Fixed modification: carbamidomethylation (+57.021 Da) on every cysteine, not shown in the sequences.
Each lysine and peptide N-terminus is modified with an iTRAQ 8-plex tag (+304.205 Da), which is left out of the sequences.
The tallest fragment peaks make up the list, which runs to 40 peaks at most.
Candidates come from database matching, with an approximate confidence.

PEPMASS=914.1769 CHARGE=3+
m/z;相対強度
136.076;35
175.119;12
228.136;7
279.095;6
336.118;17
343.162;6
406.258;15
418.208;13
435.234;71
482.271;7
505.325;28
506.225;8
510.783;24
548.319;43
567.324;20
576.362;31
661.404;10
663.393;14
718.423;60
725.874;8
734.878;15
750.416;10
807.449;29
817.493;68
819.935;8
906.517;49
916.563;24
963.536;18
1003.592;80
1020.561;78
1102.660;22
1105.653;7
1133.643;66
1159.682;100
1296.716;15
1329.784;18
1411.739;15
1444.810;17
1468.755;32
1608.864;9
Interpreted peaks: y(1) +R = 175.119 | y(3) +PY = 435.234 | y(4) +I = 548.319 | y(5) +I = 661.404 | y(6) +G = 718.423 | y(7) +V = 817.493 | y(8) +V = 916.563 | y(9) +S = 1003.592 | y(10) +V = 1102.660 | y(11) +G = 1159.682 | y(13) +GI = 1329.784 | y(14) +N[Deamidated] = 1444.810 | b(1) +T = 406.258 | b(2) +V = 505.325 | b(3) +A = 576.362 | b(4) +S = 663.393 | b(6) +SG = 807.449 | b(7) +V = 906.517 | b(8) +G = 963.536 | b(9) +G = 1020.561 | b(10) +L = 1133.643 | b(11) +Y = 1296.716 | b(12) +N[Deamidated] = 1411.739 | b(13) +G = 1468.755 | y(3)-NH3 = 418.208 | a(10) = 1105.653 | GGL internal = 228.136 | YN[Deamidated] internal = 279.095 | YN[Deamidated]G internal = 336.118 | N[Deamidated]GIG internal = 343.162 | immonium Y = 136.076
Leading candidate: TVASSGVGGLYN[Deamidated]GIGVSVVGIIPYR, 99%
Modifications: deamidation on N12; Monoisotopic mass: 2739.5114 Da; Mass error: -0.9 ppm; Share of listed intensity explained: 90%; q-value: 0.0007; Order not shown by the fragments: S5-G6, P23-Y24

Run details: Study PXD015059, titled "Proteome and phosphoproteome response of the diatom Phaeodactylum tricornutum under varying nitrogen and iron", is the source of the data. Source species: Phaeodactylum tricornutum. The sample: material: cells. The proteins were cleaved with trypsin. Which instrument? LTQ Orbitrap Velos.